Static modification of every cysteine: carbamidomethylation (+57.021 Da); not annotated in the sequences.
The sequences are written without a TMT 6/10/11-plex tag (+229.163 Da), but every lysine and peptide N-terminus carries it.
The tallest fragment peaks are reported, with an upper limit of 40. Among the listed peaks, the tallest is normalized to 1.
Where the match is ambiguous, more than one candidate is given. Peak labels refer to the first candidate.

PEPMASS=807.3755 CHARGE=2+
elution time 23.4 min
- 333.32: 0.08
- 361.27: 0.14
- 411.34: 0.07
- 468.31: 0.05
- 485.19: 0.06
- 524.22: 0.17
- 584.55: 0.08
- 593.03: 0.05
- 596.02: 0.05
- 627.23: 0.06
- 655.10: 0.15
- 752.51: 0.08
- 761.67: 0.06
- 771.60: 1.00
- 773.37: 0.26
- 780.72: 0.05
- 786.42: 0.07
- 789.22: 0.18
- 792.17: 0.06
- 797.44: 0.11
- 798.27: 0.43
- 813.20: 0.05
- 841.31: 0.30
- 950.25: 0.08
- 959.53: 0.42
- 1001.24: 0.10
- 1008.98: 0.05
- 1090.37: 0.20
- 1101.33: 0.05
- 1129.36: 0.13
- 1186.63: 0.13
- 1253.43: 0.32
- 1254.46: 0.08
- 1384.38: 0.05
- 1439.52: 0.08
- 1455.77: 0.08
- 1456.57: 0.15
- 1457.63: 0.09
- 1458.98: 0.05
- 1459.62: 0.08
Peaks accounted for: [(485.19, "y5"), (773.37, "y7 +CQ"), (959.53, "y9 +GE"), (1090.37, "y10 +M"), (1253.43, "y11 +Y"), (361.27, "b1 +M"), (524.22, "b2 +Y"), (655.10, "b3 +M"), (841.31, "b5 +GE"), (1001.24, "b6 +C"), (1129.36, "b7 +Q"), (1186.63, "b8 +G"), (1439.52, "b11 +PGV"), (411.34, "y4-NH3"), (468.31, "y5-NH3"), (333.32, "a1"), (813.20, "a5"), (1101.33, "a7"), (798.27, "prec-H2O^2"), (1254.46, "y11 M+1")]
Plausible peptides:
1. MYMGECQGPGVR: 99%
Mods: only the fixed ones | Elemental formula: C64[13C]4H109N18[15N]O20S3 | Cleavages seen: 8 of 11 | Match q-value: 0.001 | Observed mass: 1612.736 Da

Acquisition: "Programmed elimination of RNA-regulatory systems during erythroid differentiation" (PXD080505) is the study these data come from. Species listed for the study: Homo sapiens and Mus musculus. Digestion of the proteins employed trypsin. The technique used to fragment the peptides was CID. Fragment tolerance: 0.5 m/z.